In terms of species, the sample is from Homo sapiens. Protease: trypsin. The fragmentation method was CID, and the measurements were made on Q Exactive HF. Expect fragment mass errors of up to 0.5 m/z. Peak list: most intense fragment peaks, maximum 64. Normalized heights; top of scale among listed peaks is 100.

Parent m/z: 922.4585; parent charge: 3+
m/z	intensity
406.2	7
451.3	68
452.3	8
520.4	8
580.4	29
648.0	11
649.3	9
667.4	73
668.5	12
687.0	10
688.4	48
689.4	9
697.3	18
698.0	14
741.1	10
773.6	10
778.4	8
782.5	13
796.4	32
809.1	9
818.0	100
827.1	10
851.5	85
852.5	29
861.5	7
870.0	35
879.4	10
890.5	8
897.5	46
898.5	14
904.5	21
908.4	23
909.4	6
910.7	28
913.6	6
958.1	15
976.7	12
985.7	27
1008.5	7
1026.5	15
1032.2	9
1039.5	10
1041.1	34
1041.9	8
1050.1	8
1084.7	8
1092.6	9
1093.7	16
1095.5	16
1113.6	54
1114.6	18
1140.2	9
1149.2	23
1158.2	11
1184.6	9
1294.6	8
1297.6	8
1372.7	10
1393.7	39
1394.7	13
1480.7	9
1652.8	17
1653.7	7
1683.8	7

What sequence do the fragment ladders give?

From precursor m/z 922.4585 and charge 3+, the neutral mass comes to 2764.354 Da.

y ladder, starting at 19.018 for water plus a proton, read from the C-terminus:
y1 451.3: +432.3 = K(+304.21)
y2 580.4: +129.1 = E
y3 667.4: +87.0 = S
y4 796.4: +129.0 = E
y5 897.5: +101.1 = T
y6 1026.5: +129.0 = E
y7 1113.6: +87.1 = S
y8 1184.6: +71.0 = A
y10 1372.7: +188.1 = possibly G + M, or S + T
Remainder from the last y ion to MH+: 1392.7 = an open gap

Take a proton (1.007) as the start and read the b series from the N-terminus:
b1 406.2: +405.2 = T with the terminal +304.21
b(n) 520.4: +114.2 = a mass that would fit N, or G + G
b(n) 688.4: +168.0 = possibly A + P
b(n) 851.5: +163.1 = Y
b(n) 908.4: +56.9 = G
b(n) 1092.6: +184.2 = possibly A + L/I, or P + S
b(n) 1294.6: +202.0 = possibly A + M, or D + S, or T + T
b(n) 1393.7: +99.1 = V
b(n) 1480.7: +87.0 = S
b(n) 1652.8: +172.1 = possibly A + T, or D + G

From b 1480.7, y 1184.6 and the neutral mass: 101.1 = T

Putting the steps together: (tmtpro)-T{114.2}{168.0}YG{184.2}{202.0}VSTASETESEK(tmtpro). This is not a full sequence.

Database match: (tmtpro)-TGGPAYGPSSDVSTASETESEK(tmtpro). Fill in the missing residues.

Gap 114.2 -> GG (114.043)
Gap 168.0 -> PA (168.090)
Gap 184.2 -> PS (184.085)
Gap 202.0 -> SD (202.059)
Peptide mass: 2764.354 Da (calculated).

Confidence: high, 99%
Peak assignments: 451.3 [y1+], 580.4 [y2+], 667.4 [y3+], 796.4 [y4+], 897.5 [y5+], 1026.5 [y6+], 1113.6 [y7+], 1184.6 [y8+], 1372.7 [y10+], 687.0 [y10++], 958.1 [y16++], 1039.5 [y17++], 406.2 [b1+], 520.4 [b3+], 688.4 [b5+], 851.5 [b6+], 908.4 [b7+], 1092.6 [b9+], 1294.6 [b11+], 648.0 [b11++], 1393.7 [b12+], 697.3 [b12++], 1480.7 [b13+], 741.1 [b13++], 1652.8 [b15+], 827.1 [b15++], 985.7 [b18++], 1050.1 [b19++], 1093.7 [b20++], 1158.2 [b21++], 649.3 [y3-H2O+], 778.4 [y4-H2O+], 879.4 [y5-H2O+], 1008.5 [y6-H2O+], 1095.5 [y7-H2O+], 890.5 [b7-H2O+], 782.5 [b14-H2O++], 818.0 [b15-H2O++], 861.5 [b16-H2O++], 976.7 [b18-H2O++], 1041.1 [b19-H2O++], 1084.7 [b20-H2O++], 1149.2 [b21-H2O++], 452.3 [y1+ 13C], 668.5 [y3+ 13C], 689.4 [b5+ 13C], 852.5 [b6+ 13C], 898.5 [y5+ 13C], 909.4 [b7+ 13C], 1114.6 [y7+ 13C], 1394.7 [b12+ 13C], 1653.7 [b15+ 13C]